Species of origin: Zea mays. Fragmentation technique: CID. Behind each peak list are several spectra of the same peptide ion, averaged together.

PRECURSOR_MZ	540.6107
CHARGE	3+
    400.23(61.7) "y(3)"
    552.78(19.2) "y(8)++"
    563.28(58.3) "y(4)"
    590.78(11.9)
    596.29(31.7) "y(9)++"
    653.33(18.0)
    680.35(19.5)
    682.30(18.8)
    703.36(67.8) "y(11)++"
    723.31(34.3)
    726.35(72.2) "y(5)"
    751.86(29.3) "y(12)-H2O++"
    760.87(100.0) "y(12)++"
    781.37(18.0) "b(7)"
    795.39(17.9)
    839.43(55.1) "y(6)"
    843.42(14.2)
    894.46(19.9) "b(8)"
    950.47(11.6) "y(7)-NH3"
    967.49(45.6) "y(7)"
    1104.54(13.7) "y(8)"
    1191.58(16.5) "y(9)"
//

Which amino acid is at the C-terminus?
Arginine, written R.

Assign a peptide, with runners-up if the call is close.
1. VDTLSHQLYYPQR, 99%

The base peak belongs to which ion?
The signal at m/z 760.87 is annotated y(12)++: the last 12 residues (DTLSHQLYYPQR), charge 2+.

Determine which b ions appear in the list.
b7 and b8.

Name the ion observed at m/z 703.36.
Assignment for m/z 703.36: y(11)++, i.e. the last 11 residues (TLSHQLYYPQR), charge 2+.

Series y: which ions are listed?
y3, y4, y5, y6, y7, y8, y9, y11 and y12.